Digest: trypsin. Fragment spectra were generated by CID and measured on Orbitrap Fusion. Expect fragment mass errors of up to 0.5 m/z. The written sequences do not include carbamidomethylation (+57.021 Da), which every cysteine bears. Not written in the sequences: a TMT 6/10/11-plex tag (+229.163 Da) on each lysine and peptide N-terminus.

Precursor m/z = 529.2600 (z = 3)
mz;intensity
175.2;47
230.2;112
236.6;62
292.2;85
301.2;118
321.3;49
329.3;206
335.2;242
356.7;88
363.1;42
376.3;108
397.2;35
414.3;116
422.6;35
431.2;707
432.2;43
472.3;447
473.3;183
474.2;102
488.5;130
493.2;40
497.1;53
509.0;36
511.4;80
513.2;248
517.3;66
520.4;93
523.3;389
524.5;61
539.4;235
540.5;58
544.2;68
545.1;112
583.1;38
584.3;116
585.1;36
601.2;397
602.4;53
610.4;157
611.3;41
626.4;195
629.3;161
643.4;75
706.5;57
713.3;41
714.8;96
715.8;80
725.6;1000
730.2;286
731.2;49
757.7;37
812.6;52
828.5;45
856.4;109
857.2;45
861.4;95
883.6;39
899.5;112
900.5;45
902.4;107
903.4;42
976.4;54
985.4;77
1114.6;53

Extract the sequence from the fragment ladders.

Neutral precursor mass: 1584.758 Da, from m/z 529.2600 at charge 3+.

From a start of water plus a proton (19.018), the y ions read from the C-terminal end:
y1 175.2: +156.2 = R
y2 335.2: +160.0 = C(+57.02)
y3 472.3: +137.1 = H
y4 601.2: +128.9 = E
y5 730.2: +129.0 = E
y6 861.4: +131.2 = M
y7 976.4: +115.0 = D
Interval from the last y ion to the full peptide (MH+): 609.4 = residues not identified by this step

b fragments, read from the N-terminus, starting with one proton (1.007):
b1 329.3: +328.3 = V with the terminal +229.16
b3 539.4: +210.1 = possibly L/I + P (order not shown)
b4 610.4: +71.0 = A
b5 725.6: +115.2 = D
b6 856.4: +130.8 = M
b7 985.4: +129.0 = E
b8 1114.6: +129.2 = E
Remainder from the last b ion to MH+ minus water: 453.2 = residues not identified by this step

What the steps support is V[210.1]ADMEEHCR; they leave the rest open.

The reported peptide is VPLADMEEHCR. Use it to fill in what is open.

Gap 210.1 -> PL (210.137)
Its calculated mass is 1584.759 Da, and the precursor gives 1584.758.

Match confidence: 99%
Fragment annotation: 175.2 [y1+] | 335.2 [y2+] | 472.3 [y3+] | 236.6 [y3++] | 601.2 [y4+] | 730.2 [y5+] | 861.4 [y6+] | 431.2 [y6++] | 976.4 [y7+] | 488.5 [y7++] | 629.3 [y10++] | 329.3 [b1+] | 539.4 [b3+] | 610.4 [b4+] | 725.6 [b5+] | 856.4 [b6+] | 985.4 [b7+] | 1114.6 [b8+] | 626.4 [b9++] | 706.5 [b10++] | 584.3 [y4-NH3+] | 356.7 [y5-H2O++] | 511.4 [a3+] | 301.2 [a1+ or y4++] | 523.3 [p-H2O+++] | 473.3 [y3+ isotope] | 540.5 [b3+ isotope] | 585.1 [y4-NH3+ isotope] | 602.4 [y4+ isotope] | 611.3 [b4+ isotope] | 731.2 [y5+ isotope] | 857.2 [b6+ isotope]